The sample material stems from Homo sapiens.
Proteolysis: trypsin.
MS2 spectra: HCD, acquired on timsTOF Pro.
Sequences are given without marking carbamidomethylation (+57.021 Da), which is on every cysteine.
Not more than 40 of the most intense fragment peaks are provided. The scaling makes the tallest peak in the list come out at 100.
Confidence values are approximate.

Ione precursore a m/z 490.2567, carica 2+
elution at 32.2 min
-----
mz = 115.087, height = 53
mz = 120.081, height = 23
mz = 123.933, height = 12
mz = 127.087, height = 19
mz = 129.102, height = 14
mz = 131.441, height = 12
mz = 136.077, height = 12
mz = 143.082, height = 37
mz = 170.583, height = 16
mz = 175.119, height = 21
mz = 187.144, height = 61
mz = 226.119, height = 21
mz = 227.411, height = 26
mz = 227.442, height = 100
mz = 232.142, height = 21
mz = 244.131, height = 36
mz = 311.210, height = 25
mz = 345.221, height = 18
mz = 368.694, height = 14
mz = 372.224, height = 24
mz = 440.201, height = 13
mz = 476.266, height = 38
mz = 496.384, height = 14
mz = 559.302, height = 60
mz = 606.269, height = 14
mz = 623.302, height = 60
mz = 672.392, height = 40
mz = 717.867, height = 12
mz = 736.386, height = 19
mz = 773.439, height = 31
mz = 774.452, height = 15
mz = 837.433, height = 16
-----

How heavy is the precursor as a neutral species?
978.499 Da, obtained as 2 × (m/z − 1.00728).

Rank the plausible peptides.
1) AATLM(+15.99)MLGR 0.98

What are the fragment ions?
115.087 = a2, 143.082 = b2, 175.119 = y1, 226.119 = b3-H2O, 232.142 = y2, 244.131 = b3, 345.221 = y3, 368.694 = y6++, 476.266 = y4, 559.302 = y5-CH4SO, 606.269 = y5-NH3, 623.302 = y5, 672.392 = y6-CH4SO, 736.386 = y6, 773.439 = y7-CH4SO, 837.433 = y7